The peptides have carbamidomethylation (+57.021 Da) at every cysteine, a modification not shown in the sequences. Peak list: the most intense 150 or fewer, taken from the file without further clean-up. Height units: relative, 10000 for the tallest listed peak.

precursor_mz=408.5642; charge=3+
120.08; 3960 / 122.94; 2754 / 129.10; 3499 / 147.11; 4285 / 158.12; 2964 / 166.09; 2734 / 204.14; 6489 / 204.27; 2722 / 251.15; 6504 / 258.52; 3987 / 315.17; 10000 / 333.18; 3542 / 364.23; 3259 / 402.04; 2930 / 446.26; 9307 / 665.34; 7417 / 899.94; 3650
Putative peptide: IHLWDLLEGK - confident, 99%
Modifications: none
Calculated mass: 1222.6710 Da
Error: -0.2 ppm
Intensity explained: 68%
Cleavages seen: 7 of 9
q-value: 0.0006
Species: Homo sapiens
Residues the ladder does not order: I1-H2, W4-D5
Interpreted peaks: 129.10 -> y1-H2O; 147.11 -> y1; 204.14 -> y2; 251.15 -> b2; 315.17 -> y3-H2O; 333.18 -> y3; 364.23 -> b3; 446.26 -> y4; 665.34 -> b5

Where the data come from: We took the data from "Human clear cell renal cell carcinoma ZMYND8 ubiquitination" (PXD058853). Sampled organism(s): Homo sapiens. The sample: strain: HEK293T; material: cell lysate immunoprecipitate; genotype: overexpression of tagged ZMYND8, ubiquitin and SPOP. Digestion of the proteins employed trypsin. The measurements were made on LTQ Orbitrap Elite. Multiply charged fragments may be listed at their singly charged m/z, since the data were charge-deconvoluted.